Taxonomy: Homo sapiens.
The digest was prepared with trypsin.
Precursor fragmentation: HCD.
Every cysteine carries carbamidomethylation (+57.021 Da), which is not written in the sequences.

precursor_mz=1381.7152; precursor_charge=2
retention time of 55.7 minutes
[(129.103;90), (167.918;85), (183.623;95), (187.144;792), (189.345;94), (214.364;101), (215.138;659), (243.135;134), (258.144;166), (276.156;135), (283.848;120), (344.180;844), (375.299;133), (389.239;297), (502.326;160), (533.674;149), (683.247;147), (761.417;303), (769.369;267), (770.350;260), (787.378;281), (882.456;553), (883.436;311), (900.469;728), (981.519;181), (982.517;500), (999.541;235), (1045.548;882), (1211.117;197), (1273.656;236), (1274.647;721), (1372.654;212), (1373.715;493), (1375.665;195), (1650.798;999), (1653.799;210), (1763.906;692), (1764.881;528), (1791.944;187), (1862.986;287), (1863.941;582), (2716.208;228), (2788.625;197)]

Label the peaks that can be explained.
129.10 y1-H2O, 187.14 a2, 215.14 b2, 243.14 int IE, 258.14 y2-H2O, 276.16 y2, 344.18 b3, 389.24 y3, 502.33 y4, 761.42 y6, 769.37 b7-H2O, 770.35 b7-NH3, 787.38 b7, 882.46 y15++, 883.44 b8-NH3, 900.47 b8, 981.52 b9-H2O, 982.52 b9-NH3, 999.54 b9, 1045.55 y18++, 1273.66 y11, 1274.65 y22++, 1650.80 y14, 1763.91 y15, 1862.99 y16

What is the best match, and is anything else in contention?
TIELTDNIVITFESGRPDQMILEK - almost certain, 99%

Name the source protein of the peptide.
Netrin-G1 (NTNG1, Q9Y2I2), residues 141 to 164.

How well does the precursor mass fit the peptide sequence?
Since the calculated m/z is 1381.7177, the error works out to -1.8 ppm.

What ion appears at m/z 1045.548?
The ion at m/z 1045.548 is y18++, corresponding to the last 18 residues (NIVITFESGRPDQMILEK), charge 2+.

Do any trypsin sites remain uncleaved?
No missed sites.